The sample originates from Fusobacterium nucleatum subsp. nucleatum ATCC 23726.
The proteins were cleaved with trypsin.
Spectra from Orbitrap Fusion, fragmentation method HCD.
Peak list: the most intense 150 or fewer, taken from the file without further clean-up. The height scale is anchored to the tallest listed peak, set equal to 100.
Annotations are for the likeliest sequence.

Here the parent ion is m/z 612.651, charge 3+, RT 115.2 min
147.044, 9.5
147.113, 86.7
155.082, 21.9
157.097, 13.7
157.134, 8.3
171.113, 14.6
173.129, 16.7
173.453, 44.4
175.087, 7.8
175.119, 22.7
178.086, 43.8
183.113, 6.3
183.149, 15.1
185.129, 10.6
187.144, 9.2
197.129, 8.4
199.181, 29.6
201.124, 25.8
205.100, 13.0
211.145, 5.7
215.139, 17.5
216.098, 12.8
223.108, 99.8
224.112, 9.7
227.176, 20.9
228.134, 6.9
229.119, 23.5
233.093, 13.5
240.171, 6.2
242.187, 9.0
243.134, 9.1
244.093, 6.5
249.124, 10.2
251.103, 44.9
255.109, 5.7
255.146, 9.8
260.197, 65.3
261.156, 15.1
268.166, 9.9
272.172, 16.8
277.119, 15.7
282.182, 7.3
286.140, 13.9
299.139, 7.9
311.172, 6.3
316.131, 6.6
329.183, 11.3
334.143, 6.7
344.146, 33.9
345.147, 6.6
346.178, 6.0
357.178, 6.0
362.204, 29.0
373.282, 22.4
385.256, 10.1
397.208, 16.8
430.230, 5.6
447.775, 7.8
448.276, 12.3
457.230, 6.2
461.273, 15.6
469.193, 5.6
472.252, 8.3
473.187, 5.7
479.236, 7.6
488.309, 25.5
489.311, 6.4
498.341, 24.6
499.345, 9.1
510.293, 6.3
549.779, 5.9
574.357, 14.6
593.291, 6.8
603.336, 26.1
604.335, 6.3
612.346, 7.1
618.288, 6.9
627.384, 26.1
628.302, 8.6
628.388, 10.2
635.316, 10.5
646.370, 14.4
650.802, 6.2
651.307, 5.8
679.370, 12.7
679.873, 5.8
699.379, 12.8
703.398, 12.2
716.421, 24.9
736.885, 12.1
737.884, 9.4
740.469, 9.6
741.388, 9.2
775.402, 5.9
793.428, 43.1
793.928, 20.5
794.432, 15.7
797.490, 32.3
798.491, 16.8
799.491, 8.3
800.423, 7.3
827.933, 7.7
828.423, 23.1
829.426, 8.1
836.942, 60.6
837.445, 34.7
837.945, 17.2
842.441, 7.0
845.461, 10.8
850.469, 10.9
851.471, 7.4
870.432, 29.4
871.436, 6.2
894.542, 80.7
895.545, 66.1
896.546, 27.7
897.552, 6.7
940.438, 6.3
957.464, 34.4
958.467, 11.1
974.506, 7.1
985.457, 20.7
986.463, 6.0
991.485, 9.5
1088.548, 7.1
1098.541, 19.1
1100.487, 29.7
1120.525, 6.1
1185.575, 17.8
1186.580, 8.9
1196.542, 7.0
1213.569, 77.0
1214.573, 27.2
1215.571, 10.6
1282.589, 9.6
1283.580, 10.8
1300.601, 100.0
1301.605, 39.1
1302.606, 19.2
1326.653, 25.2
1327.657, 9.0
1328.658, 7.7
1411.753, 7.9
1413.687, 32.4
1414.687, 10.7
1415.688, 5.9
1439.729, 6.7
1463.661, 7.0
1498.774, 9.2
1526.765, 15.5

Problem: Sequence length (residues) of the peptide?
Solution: Length: 15 residues.

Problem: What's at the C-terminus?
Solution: K = lysine.

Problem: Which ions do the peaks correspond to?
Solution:
  147.113 y1 +K
  260.197 y2 +L
  373.282 y3 +L
  187.144 y3++
  488.309 y4 +D
  603.336 y5 +D
  716.421 y6 +L
  845.461 y7 +E
  974.506 y8 +E
  1088.548 y9 +N
  679.370 y11++ +RL
  736.885 y12++ +D
  793.428 y13++ +L
  836.942 y14++ +S
  251.103 b2 +YS
  635.316 b5 +LDR
  991.485 b8 +LNE
  1120.525 b9 +E
  1463.661 b12 +LDD
  242.187 y2-H2O
  827.933 y14-H2O++
  233.093 b2-H2O
  346.178 b3-H2O
  618.288 b5-NH3
  223.108 a2
  344.146 int. LDD
  357.178 int. LNE
  457.230 int. LDDL
  472.252 int. SLDR
  473.187 int. ELDD
  224.112 a2 iso1
  345.147 int. LDD iso1
  489.311 y4 iso1
  604.335 y5 iso1
  679.873 y11++ iso1
  793.928 y13++ iso1
  794.432 y13++ iso2
  837.445 y14++ iso1
  837.945 y14++ iso2

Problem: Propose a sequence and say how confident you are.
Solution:
  YSLDRLNEELDDLLK [firm, 99%]

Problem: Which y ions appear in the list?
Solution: y1, y2, y3, y4, y5, y6, y7, y8, y9, y11, y12, y13 and y14.

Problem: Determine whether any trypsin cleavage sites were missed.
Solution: 1 in total, after R5.